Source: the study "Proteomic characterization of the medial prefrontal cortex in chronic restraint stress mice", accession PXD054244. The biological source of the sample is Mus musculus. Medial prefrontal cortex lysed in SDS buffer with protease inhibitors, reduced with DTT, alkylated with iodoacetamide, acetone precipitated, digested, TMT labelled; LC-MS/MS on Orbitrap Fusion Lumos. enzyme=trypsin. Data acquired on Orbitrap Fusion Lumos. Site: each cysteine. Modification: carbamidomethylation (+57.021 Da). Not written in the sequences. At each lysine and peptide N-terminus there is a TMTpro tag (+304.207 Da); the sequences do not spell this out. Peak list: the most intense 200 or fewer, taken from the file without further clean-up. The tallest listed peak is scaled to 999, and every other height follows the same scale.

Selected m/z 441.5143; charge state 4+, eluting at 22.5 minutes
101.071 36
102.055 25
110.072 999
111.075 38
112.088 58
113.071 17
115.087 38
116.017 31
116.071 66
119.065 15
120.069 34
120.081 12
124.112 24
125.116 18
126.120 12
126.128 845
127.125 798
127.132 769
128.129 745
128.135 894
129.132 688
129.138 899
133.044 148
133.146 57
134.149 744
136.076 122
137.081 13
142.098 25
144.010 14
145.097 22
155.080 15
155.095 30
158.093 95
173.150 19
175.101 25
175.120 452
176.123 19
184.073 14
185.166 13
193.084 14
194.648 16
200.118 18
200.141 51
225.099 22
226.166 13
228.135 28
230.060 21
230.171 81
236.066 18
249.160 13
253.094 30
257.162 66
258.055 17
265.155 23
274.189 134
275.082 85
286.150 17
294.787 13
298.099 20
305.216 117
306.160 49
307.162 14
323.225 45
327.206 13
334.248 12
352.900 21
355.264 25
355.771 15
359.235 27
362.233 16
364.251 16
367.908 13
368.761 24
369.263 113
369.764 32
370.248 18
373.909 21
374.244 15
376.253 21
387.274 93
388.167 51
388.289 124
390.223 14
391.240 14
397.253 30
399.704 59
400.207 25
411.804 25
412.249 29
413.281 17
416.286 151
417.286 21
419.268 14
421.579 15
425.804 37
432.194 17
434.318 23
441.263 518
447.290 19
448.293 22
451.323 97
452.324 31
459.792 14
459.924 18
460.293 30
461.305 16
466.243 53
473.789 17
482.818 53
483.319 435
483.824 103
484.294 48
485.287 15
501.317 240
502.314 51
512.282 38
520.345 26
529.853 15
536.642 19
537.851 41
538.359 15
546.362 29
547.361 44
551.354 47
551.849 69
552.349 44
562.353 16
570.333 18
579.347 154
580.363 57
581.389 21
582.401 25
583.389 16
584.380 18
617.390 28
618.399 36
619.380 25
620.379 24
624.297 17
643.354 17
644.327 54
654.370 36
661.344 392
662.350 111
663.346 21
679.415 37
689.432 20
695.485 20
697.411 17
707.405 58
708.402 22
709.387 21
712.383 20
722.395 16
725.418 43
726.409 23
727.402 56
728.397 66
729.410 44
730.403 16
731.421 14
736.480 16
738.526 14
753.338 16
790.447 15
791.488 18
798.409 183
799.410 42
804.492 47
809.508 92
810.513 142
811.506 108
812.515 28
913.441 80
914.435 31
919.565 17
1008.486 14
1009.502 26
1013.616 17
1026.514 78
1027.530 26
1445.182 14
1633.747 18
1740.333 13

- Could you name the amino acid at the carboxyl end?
  Arginine, symbol R.

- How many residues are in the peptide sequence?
  Residue count: 9.

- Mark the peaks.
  {"175.120": "y1+ +R", "274.189": "y2+ +V", "387.274": "y3+ +I", "501.317": "y4+ +N", "661.344": "y5+ +C", "798.409": "y6+ +H", "399.704": "y6++", "913.441": "y7+ +D", "1026.514": "y8+ +L", "369.263": "b1++ +K", "425.804": "b2++ +L", "483.319": "b3++ +D", "551.849": "b4++ +H", "421.579": "b5+++ +C", "158.093": "y1-NH3+", "257.162": "y2-NH3+", "370.248": "y3-NH3+", "484.294": "y4-NH3+", "644.327": "y5-NH3+", "1009.502": "y8-NH3+", "200.141": "int(NI-CO)", "225.099": "int(DH-CO)", "228.135": "int(NI)", "253.094": "int(DH)", "275.082": "int(CN)", "298.099": "int(HC)", "327.206": "int(NIV)", "388.167": "int(CNI)", "110.072": "immonium H", "112.088": "immonium R-NH3", "133.044": "immonium C(cam)", "305.216": "tag ion", "126.120": "tag reporter", "126.128": "tag reporter", "127.125": "tag reporter", "127.132": "tag reporter", "128.129": "tag reporter", "128.135": "tag reporter", "129.132": "tag reporter", "129.138": "tag reporter", "133.146": "tag reporter", "134.149": "tag reporter", "111.075": "immonium H iso1", "176.123": "y1+ iso1", "369.764": "b1++ iso1", "400.207": "y6++ iso1", "483.824": "b3++ iso1", "552.349": "b4++ iso1", "662.350": "y5+ iso1", "799.410": "y6+ iso1"}

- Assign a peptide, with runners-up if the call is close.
  KLDHCNIVR (prob. 0.99)

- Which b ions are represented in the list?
  b1, b2, b3, b4 and b5.

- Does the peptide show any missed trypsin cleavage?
  The missed-cleavage count is 1, with no cut after K1.